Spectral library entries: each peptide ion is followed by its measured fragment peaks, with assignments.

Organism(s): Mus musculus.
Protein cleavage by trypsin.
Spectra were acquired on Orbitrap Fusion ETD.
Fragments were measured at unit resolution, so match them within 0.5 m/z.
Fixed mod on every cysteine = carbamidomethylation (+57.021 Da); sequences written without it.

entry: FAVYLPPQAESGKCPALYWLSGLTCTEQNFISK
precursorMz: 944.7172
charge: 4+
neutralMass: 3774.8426
Mz: [594.3,736.4,865.5,873.3,874.1,891.7,901.9,906.6,908.4,910.4,912.3,914.6,915.8,916.7,917.7,918.7,922.0,922.8,923.8,924.8,926.5,928.2,929.5,930.7,931.9,966.5,990.2,996.8,997.8,1008.2,1015.2,1019.3,1025.4,1029.2,1051.1,1055.8,1056.7,1061.9,1062.7,1063.7,1065.5,1072.5,1077.6,1090.2,1093.6,1099.7,1114.5,1116.9,1117.9,1126.4,1127.5,1138.0,1143.8,1144.6,1147.8,1153.8,1154.7,1181.0,1182.0,1186.9,1187.5,1218.8,1227.5,1276.3]
rel: [17,11,11,9,19,9,10,14,12,9,12,11,18,18,18,13,17,9,14,10,9,17,10,13,15,10,10,13,16,10,10,10,10,11,10,34,16,100,38,14,10,10,9,10,9,27,10,17,15,16,15,9,13,42,16,40,19,12,13,10,12,9,11,10]
ann: ["b5","y6","y7",null,null,null,null,null,null,null,null,null,"b17++",null,null,null,null,null,null,null,null,null,null,null,null,"y8",null,null,null,null,null,null,null,null,null,null,null,"y28+++",null,null,null,null,null,"b19++",null,null,null,null,null,"y9",null,null,null,null,null,"y30+++",null,null,null,null,null,"b22++","y10",null]
Conf.: 99%